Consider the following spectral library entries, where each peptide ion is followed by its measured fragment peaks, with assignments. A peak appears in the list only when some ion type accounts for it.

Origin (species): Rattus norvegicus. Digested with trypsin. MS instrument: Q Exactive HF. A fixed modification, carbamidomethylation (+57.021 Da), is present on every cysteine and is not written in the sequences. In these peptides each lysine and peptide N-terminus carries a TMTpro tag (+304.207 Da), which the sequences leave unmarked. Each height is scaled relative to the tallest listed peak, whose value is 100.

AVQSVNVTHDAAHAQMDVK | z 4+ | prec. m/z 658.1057
(110.071, 84) [imm. H]
(305.214, 10) [intact tag]
(376.251, 31) [b1+]
(395.167, 9) [internal-HDAA]
(451.320, 66) [y1+]
(475.320, 53) [b2+]
(550.388, 44) [y2+]
(603.378, 57) [b3+]
(665.415, 51) [y3+]
(672.400, 68) [b4-H2O+]
(690.411, 74) [b4+]
(771.469, 22) [b5-H2O+]
(789.479, 25) [b5+]
(796.456, 53) [y4+]
(903.522, 40) [b6+]
(907.490, 12) [y5-NH3+]
(924.514, 23) [y5+]
(995.552, 26) [y6+]
(1002.591, 21) [b7+]
(1103.638, 14) [b8+]
(1132.611, 21) [y7+]
(1274.685, 11) [y9+]
(1355.725, 30) [b10+]
(1389.712, 18) [y10+]
(1426.761, 48) [b11+]
(1480.777, 16) [b12-NH3+]
(1497.798, 100) [b12+]
(1526.770, 34) [y11+]
(1606.863, 21) [a13+]
(1627.817, 43) [y12+]
(1634.854, 30) [b13+]
(1705.895, 21) [b14+]
(1726.886, 11) [y13+]
(1833.948, 12) [b15+]
(1840.929, 27) [y14+]
(2080.020, 19) [b17+]
Estimated probability: 0.99

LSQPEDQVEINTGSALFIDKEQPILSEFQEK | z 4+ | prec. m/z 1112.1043
(342.129, 13) [internal-PED]
(418.299, 15) [b1+]
(451.320, 27) [y1+]
(470.188, 17) [internal-QPED]
(505.331, 10) [b2+]
(580.362, 24) [y2+]
(615.379, 11) [b3-H2O+]
(633.389, 100) [b3+]
(698.299, 9) [internal-PEDQVE]
(708.421, 20) [y3+]
(805.437, 11) [internal-DKEQ]
(855.491, 25) [y4+]
(859.485, 26) [b5+]
(974.511, 40) [b6+]
(984.532, 11) [y5+]
(1071.565, 37) [y6+]
(1102.570, 53) [b7+]
(1184.648, 21) [y7+]
(1201.638, 60) [b8+]
(1330.682, 59) [b9+]
(1394.275, 10) [y19++]
(1394.784, 65) [y9+]
(1443.770, 32) [b10+]
(1658.855, 17) [b12+]
(2084.188, 19) [y12+]
(2199.215, 15) [y13+]
(2312.300, 17) [y14+]
(2459.369, 28) [y15+]
(2572.456, 17) [y16+]
(2643.493, 10) [y17+]
(2730.523, 10) [y18+]
(2923.563, 8) [b21+]
(2985.620, 12) [y21-NH3+]
(3002.636, 16) [y21+]
(3051.613, 13) [b22+]
Estimated probability: 0.99